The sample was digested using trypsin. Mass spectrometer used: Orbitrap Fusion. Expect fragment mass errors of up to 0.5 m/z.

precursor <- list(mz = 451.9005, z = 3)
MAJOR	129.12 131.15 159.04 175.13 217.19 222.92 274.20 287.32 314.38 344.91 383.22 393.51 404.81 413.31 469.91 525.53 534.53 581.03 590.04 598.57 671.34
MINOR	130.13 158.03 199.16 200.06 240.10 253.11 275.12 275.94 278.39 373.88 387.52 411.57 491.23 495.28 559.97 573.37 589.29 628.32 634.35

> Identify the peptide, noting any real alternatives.
SAQELHDELRR (99%)

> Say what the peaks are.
{"175.13": "y1", "222.92": "y3^2", "573.37": "y4", "344.91": "y5^2", "413.31": "y6^2", "469.91": "y7^2", "534.53": "y8^2", "598.57": "y9^2", "159.04": "b2", "131.15": "a2", "287.32": "b3 or y4^2"}

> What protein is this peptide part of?
Ferric uptake regulation protein (MSMEG_4487, A0R0S1), residues 26 to 36.